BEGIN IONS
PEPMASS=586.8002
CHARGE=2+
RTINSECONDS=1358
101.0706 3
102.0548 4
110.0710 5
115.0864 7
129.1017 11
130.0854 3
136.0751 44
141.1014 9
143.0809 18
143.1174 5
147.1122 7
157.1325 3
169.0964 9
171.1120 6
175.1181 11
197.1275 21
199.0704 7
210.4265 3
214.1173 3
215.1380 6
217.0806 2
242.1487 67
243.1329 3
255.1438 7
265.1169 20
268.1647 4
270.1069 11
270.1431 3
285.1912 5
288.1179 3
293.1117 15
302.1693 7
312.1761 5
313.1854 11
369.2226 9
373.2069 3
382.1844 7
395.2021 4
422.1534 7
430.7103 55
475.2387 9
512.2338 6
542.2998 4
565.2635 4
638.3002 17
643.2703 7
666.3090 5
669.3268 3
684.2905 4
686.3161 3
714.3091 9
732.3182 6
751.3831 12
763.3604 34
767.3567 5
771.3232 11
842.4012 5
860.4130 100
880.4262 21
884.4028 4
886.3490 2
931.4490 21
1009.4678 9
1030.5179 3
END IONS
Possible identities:
* AAVAPPTSEMAK (confidence 99%)
Chemical formula: C50H85N13O17S
Mass error: -4.1 ppm
Explained intensity: 57%
Bonds covered: 7 of 11
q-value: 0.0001
Source protein: Piwi-like protein 1 (LOC116294737, A0A6P8HSQ4)
Location: 87-98
Fragment ions:
102.0548	immonium E
115.0864	a(2)+
129.1017	y(1)-H2O+
130.0854	y(1)-NH3+
141.1014	internal-AP-CO
143.0809	b(2)+
143.1174	internal-AV-CO
147.1122	y(1)+
169.0964	internal-AP
171.1120	internal-AV
199.0704	internal-SE-H2O
217.0806	internal-SE
242.1487	b(3)+
268.1647	internal-VAP
285.1912	a(4)+
313.1854	b(4)+
382.1844	y(7)++
430.7103	y(8)++
512.2338	internal-PPTSE
565.2635	y(5)+
643.2703	internal-PPTSEM
666.3090	y(6)+
763.3604	y(7)+
842.4012	y(8)-H2O+
860.4130	y(8)+
931.4490	y(9)+
1030.5179	y(10)+

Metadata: In terms of species, the sample is from Actinia fragacea. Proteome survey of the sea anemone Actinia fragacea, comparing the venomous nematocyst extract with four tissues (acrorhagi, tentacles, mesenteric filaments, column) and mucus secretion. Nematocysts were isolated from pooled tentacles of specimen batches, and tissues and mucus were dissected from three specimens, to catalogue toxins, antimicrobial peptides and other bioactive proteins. Conditions of this sample: extract: SDT buffer protein extract, trypsin digest. Enzyme used for proteolysis: trypsin. Precursors were fragmented using HCD; instrument: Q Exactive HF.